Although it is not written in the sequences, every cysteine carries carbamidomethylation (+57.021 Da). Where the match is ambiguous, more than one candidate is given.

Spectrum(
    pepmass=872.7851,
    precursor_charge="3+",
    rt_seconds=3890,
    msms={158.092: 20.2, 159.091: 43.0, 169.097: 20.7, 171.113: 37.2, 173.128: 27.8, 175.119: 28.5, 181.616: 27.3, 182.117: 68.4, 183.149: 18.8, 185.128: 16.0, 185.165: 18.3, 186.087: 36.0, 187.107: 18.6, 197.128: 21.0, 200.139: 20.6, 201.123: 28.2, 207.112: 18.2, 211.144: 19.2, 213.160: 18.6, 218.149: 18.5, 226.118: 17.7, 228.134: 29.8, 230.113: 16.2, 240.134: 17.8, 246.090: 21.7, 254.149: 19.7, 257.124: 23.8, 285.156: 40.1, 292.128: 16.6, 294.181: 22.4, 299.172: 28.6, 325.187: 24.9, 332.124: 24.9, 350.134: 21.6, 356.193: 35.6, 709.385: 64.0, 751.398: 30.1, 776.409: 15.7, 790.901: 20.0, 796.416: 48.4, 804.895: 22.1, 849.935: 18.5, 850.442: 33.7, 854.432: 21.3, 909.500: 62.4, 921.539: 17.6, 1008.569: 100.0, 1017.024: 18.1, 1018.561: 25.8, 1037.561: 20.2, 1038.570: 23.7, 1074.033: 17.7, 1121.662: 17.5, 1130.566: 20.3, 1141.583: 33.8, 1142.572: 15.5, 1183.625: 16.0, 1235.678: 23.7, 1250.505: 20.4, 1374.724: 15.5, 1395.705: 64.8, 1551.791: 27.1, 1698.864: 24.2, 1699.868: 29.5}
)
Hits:
  SDMDLRKMLYQNIVLSGGSTLFK: fairly confident, 90%
Mods: none
Calculated mass: 2615.3451 Da
Precursor error: -4.5 ppm
Intensity explained: 22%
Backbone bonds with an ion: 6 of 22
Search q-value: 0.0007
Protein match: Actin-related protein 1 (Arp1, P45889)
Protein positions: 286-308
Observed mass: 2615.333 Da
Order taken from the database: S1-N12, G17-L21, F22-K23
Interpreted peaks:
y2 294.181
int QNI 356.193
y7 709.385
y8 796.416
b13²⁺ 804.895
b14²⁺ 854.432
y9 909.500
y10 1008.569
y11 1121.662

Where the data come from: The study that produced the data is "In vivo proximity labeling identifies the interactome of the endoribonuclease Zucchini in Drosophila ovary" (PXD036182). The analysed material came from Drosophila melanogaster. Sample conditions: material: ovary; genotype: transgenic Zucchini-TurboID; treatment: bait: Zucchini-TurboID; extract: streptavidin-enriched biotinylated peptides. The peptides result from digestion with trypsin. Mass spectrometer Orbitrap Eclipse, fragmentation HCD.